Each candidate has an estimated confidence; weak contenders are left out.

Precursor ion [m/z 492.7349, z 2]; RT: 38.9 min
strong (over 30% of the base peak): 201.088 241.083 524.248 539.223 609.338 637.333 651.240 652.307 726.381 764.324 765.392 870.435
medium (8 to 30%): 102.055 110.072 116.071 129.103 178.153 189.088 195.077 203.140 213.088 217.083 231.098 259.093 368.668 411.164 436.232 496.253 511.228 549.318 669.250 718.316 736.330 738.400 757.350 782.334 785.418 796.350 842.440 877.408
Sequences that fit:
#1 EESGEHIIA - 0.90
Explained intensity: 39%; Protein: Elongation factor 2 (EEF2, P13639); Protein positions: 539-547; Species: Homo sapiens; Neutral mass: 983.455 Da
Peak annotations:
mz,ion
102.055,a1
110.072,imm. H
203.140,y2
231.098,a2
241.083,b2-H2O
259.093,b2
411.164,internal-SGEH
651.240,b6-H2O
669.250,b6
726.381,y7
764.324,b7-H2O
782.334,b7
877.408,b8-H2O

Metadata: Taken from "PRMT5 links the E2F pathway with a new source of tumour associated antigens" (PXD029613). Species of origin: Homo sapiens. The sample: strain: HCT116; material: colon cancer cells. Enzyme: none (no digestion step). Run on Orbitrap Fusion Lumos.